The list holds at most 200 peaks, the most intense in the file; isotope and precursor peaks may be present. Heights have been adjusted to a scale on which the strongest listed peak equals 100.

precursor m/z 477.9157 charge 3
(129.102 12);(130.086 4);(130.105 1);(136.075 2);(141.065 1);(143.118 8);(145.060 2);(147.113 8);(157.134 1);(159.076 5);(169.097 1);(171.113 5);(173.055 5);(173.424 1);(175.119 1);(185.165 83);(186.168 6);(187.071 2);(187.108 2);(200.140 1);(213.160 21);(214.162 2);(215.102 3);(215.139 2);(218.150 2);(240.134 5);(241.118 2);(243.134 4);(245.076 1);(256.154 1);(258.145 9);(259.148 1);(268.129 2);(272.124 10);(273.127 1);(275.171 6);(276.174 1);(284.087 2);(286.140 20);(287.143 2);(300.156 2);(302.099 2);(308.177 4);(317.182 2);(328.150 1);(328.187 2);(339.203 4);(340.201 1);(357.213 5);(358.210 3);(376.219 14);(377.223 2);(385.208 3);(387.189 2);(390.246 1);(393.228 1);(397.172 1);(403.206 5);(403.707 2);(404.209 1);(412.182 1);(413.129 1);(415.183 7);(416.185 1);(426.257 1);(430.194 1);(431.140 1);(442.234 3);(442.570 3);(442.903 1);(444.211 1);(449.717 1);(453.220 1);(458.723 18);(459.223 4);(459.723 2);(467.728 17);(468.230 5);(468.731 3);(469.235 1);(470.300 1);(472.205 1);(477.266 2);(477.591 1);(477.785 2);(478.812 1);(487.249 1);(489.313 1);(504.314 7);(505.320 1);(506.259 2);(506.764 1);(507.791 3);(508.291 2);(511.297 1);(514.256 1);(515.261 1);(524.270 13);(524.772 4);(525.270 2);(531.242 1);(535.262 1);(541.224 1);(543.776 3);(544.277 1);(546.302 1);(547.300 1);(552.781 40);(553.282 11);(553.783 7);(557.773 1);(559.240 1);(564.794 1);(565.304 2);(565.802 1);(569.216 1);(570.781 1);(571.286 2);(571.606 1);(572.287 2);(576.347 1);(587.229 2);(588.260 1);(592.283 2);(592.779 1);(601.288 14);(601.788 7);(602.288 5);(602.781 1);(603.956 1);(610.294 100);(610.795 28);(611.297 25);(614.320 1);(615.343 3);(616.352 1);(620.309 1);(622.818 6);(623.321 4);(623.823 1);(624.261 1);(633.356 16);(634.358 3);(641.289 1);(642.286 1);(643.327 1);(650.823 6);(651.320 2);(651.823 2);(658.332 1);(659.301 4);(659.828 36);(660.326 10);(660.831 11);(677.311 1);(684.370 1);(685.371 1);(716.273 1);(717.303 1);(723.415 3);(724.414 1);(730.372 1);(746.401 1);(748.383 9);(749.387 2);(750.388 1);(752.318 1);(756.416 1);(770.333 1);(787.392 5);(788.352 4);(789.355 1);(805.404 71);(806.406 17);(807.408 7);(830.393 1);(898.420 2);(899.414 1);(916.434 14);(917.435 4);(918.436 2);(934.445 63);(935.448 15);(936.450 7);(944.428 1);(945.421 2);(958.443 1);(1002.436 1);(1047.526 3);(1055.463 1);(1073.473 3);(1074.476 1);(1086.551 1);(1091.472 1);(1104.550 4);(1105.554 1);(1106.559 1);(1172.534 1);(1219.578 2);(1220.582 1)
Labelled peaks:
y1-H2O+	129.102
y1-NH3+	130.086
y1-H2O+ iso1	130.105
internal TG-H2O	141.065
internal GL-CO	143.118
internal DG-CO	145.060
y1+	147.113
internal TG	159.076
internal GL	171.113
internal DG	173.055
a2+	185.165
a2+ iso1	186.168
internal EG	187.071
internal VD-CO	187.108
y2-H2O+	200.140
b2+	213.160
b2+ iso1	214.162
internal VD	215.102
internal LE-CO	215.139
y2+	218.150
internal LE	243.134
internal DE	245.076
y3-NH3+	258.145
y3-NH3+ iso1	259.148
internal VDG	272.124
internal VDG iso1	273.127
y3+	275.171
y3+ iso1	276.174
internal EGD-H2O	284.087
internal DGL	286.140
internal DGL iso1	287.143
internal GLE	300.156
internal EGD	302.099
y6-H2O++	308.177
y6++	317.182
b3+	328.187
a4+	357.213
y4-H2O+	358.210
y4+	376.219
y4+ iso1	377.223
b4+	385.208
y8++	403.206
y8++ iso1	403.707
y8++ iso2	404.209
internal DGLE	415.183
internal DGLE iso1	416.185
internal GDEK	430.194
internal EGDE	431.140
y9-H2O++	458.723
y9-H2O++ iso1	459.223
y9-H2O++ iso2	459.723
y9++	467.728
y9++ iso1	468.230
y9++ iso2	468.731
y9++ iso3	469.235
y5+	504.314
y5+ iso1	505.320
y10-H2O++	515.261
y10++	524.270
y10++ iso1	524.772
y10++ iso2	525.270
y11-H2O++	543.776
y11-H2O++ iso1	544.277
y11++	552.781
y11++ iso1	553.282
y11++ iso2	553.783
y12-H2O++	601.288
y12-H2O++ iso1	601.788
y12-H2O++ iso2	602.288
y12++	610.294
y12++ iso1	610.795
y12++ iso2	611.297
y6-H2O+	615.343
y6-H2O+ iso1	616.352
y6+	633.356
y6+ iso1	634.358
y13-H2O++	650.823
y13-H2O++ iso1	651.320
y13-H2O++ iso2	651.823
y13++	659.828
y13++ iso1	660.326
y13++ iso2	660.831
y7-H2O+	730.372
y7+	748.383
y7+ iso1	749.387
y7+ iso2	750.388
y8-H2O+	787.392
y8+	805.404
y8+ iso1	806.406
y8+ iso2	807.408
y9-H2O+	916.434
y9-H2O+ iso1	917.435
y9-H2O+ iso2	918.436
y9+	934.445
y9+ iso1	935.448
y9+ iso2	936.450
y10+	1047.526
y11-H2O+	1086.551
y11+	1104.550
y11+ iso1	1105.554
y11+ iso2	1106.559
y12+	1219.578
y12+ iso1	1220.582
Top candidate: IVDGLEGDEKTGAK
Chance of being right: 99%
Close rivals: nothing close
Formula: C60H102N16O24 | Calculated monoisotopic mass: 1430.7253 Da | Precursor mass error: -0.0 ppm | Cleavages seen: 13 of 13 | Species: Enterocloster citroniae

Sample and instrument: The sample: material: cell lysate; treatment: vehicle (DMSO); time: 4 h. Protein digestion was performed with trypsin. The mass spectrometer was Orbitrap Fusion.